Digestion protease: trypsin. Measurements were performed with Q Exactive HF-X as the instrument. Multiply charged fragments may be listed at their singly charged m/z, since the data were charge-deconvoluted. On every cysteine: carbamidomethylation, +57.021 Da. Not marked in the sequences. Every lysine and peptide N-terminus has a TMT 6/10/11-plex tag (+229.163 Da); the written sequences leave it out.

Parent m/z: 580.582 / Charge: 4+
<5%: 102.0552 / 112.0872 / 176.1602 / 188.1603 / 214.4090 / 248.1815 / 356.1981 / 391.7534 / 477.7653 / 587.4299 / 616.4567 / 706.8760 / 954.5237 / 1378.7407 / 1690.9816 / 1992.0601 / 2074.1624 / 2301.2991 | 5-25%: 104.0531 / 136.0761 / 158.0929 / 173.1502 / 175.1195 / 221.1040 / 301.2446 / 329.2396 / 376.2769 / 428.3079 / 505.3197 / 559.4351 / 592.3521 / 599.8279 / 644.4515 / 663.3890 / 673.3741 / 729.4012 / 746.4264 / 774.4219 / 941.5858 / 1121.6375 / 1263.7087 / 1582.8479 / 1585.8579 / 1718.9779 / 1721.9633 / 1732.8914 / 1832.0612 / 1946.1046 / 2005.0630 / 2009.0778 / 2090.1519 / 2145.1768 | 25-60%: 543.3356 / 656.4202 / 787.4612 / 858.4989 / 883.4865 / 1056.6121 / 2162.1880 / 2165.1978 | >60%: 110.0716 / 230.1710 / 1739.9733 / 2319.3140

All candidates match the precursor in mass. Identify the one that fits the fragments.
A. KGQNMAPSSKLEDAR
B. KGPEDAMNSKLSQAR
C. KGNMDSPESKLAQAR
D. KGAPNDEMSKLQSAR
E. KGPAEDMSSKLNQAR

Option E: KGPAEDMSSKLNQAR. Tally of matched b and y ions: 6 for A, 9 for B, 7 for C, 6 for D and 12 for E.

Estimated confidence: 99%
Assigned peaks: {"2319.31": "prec", "230.17": "whole tag", "1056.61": "b6", "175.12": "y1", "1263.71": "y9", "104.05": "immonium M", "1718.98": "b10", "559.44": "a1", "1946.10": "b12", "1732.89": "y14", "1832.06": "b11", "941.59": "b5", "158.09": "y1-NH3", "644.45": "b2", "587.43": "b1", "102.06": "immonium E", "1378.74": "y10", "2074.16": "b13", "616.46": "a2", "1690.98": "a10", "112.09": "immonium R-NH3"}